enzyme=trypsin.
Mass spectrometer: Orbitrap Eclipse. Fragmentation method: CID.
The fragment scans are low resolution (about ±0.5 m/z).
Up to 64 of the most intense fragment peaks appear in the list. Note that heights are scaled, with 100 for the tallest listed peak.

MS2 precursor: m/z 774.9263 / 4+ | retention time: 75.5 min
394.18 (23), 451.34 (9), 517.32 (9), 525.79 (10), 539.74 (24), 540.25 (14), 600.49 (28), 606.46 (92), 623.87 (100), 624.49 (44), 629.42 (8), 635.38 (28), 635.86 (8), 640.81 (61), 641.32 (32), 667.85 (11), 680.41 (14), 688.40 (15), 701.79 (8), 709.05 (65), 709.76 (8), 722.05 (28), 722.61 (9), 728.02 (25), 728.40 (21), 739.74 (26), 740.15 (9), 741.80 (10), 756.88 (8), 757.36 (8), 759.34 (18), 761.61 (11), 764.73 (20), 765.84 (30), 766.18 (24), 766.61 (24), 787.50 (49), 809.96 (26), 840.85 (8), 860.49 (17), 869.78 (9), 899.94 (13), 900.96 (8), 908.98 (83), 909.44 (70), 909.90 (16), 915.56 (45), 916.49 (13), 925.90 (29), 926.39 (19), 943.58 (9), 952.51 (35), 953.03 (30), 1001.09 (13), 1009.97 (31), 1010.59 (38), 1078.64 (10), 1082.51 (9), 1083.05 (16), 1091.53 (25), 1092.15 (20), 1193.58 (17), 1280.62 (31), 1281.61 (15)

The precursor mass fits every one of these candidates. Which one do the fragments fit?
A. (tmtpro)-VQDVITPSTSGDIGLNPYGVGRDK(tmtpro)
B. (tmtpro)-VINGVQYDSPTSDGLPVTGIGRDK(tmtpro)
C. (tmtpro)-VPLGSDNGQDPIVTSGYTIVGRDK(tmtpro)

It's B: (tmtpro)-VINGVQYDSPTSDGLPVTGIGRDK(tmtpro).

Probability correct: 0.99
Interpreted peaks: y1 (451.34); b2 (517.32); y7²⁺ (525.79); y15³⁺ (606.46); y9²⁺ (623.87); y16-H2O³⁺ (629.42); b4 (688.40); y11²⁺ (709.05); y3 (722.61); b5 (787.50); y13²⁺ (809.96); b13²⁺ (840.85); y14²⁺ or b14-H2O²⁺ (860.49); b14²⁺ (869.78); y15²⁺ (908.98); b6 (915.56); b6 iso1 (916.49); b15²⁺ (925.90); y16²⁺ (952.51); y17²⁺ (1009.97); b7 (1078.64); y18²⁺ (1091.53); b8 (1193.58); b9 (1280.62); b9 iso1 (1281.61)